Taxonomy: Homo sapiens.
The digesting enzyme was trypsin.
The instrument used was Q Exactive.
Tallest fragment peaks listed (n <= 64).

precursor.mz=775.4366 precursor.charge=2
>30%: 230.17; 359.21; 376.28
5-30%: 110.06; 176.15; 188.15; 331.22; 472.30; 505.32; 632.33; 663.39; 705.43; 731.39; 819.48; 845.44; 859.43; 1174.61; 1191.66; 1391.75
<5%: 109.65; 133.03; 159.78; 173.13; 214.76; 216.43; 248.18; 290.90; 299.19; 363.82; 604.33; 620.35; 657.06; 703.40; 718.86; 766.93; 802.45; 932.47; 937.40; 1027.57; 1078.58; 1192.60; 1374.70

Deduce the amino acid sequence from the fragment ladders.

The precursor appears at m/z 775.4366 with charge 2+; its neutral mass is 1548.859 Da.

y ions read from the C-terminal end; the starting point is water plus a proton (19.018):
y1 376.28: +357.26 = K(+229.16)
y2 505.32: +129.04 = E
y4 705.43: +200.11 = a gap that fits L/I + S, or T + V (order open)
y5 819.48: +114.05 = N
y7 1078.58: +259.10 = a gap that fits C(+57.02) + V, or M + Q (order open)
y8 1191.66: +113.08 = L/I
From the last y ion to the whole peptide (MH+): 358.21 = E with the terminal +229.16

Take a proton (1.007) as the start and read the b series from the N-terminus:
b1 359.21: +358.20 = E with the terminal +229.16
b2 472.30: +113.09 = L/I
b3 632.33: +160.03 = C(+57.02)
b4 731.39: +99.06 = V
b5 845.44: +114.05 = N
b6 932.47: +87.03 = S
Last b ion to whole peptide (MH+, less water): 599.39 = an unassigned stretch

From b 932.47, y 505.32 and the neutral mass: 113.08 = L/I

Peptide matched to the spectrum: (+229.16)-ELC(+57.02)VNSLEK(+229.16), computed mass 1548.859 Da. The mass differences alone cannot distinguish L from I.

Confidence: 0.99
Peaks accounted for: [(230.17, "cleaved tag"), (331.22, "a(1)"), (359.21, "b(1)"), (376.28, "y(1)"), (472.30, "b(2)"), (505.32, "y(2)"), (604.33, "a(3)"), (632.33, "b(3)"), (703.40, "a(4)"), (705.43, "y(4)"), (731.39, "b(4)"), (802.45, "y(5)-NH3"), (819.48, "y(5)"), (845.44, "b(5)"), (932.47, "b(6)"), (1078.58, "y(7)"), (1191.66, "y(8)")]